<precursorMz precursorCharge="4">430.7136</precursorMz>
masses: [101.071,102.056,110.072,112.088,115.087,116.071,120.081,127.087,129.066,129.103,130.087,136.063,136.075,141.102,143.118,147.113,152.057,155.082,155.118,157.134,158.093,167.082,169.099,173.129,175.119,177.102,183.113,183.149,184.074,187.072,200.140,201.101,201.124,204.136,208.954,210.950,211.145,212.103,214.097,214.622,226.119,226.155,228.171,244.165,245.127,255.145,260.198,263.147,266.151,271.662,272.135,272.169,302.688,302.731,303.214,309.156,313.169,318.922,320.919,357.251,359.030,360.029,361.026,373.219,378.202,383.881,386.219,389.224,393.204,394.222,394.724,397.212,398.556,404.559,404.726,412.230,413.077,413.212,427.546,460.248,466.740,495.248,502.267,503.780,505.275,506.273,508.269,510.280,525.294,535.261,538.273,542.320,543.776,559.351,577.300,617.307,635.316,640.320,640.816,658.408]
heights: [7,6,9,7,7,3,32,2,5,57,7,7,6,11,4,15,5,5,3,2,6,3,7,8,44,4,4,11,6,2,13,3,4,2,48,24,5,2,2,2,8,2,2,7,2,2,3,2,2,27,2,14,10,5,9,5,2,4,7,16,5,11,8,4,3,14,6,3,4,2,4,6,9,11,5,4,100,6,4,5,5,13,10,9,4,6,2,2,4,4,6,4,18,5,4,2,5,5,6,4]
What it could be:
* VKPQT[+79.9663]PGFQDNRPR	99%
Modifications: phosphorylation on T5
Calculated mass: 1718.8254 Da
Backbone bonds with an ion: 8 of 13
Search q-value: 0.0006
Source protein: Mediator of RNA polymerase II transcription subunit 19 (rox3, Q6MW04)
Precursor neutral mass: 1718.825 Da
Order not shown by the fragments: V1-K2, P3-T5, Q9-D10, N11-R12
Labelled peaks:
| m/z | ion |
|---|---|
| 175.119 | y1 |
| 120.081 | immonium F |
| 271.662 | y4^2 |
| 543.776 | y9^2 |
| 272.169 | y2 |
| 495.248 | y8^2 |
| 101.071 | immonium Q |
| 112.088 | immonium R-17 |
| 158.093 | y1-17 |
| 640.320 | y5-17 |
| 211.145 | b2-17 |
| 466.740 | y7^2 |
| 525.294 | y4-17 |
| 393.204 | y6^2 |
| 542.320 | y4 |
| 535.261 | y9-17^2 |
| 263.147 | y4-17^2 |
| 228.171 | b2 |
| 255.145 | y2-17 |

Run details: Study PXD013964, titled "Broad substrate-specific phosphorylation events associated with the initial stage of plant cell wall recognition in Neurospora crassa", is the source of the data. The sample originates from Neurospora crassa. Sample conditions: strain: FGSC 2489; genotype: wild type; medium: Vogel's salts, pre-grown on 2% sucrose; treatment: D-xylose; dose: 2 mM; time: 2 minute; extract: IMAC phosphopeptide enrichment. Peptides were produced with trypsin as the protease. Mass spectrometer: Q Exactive.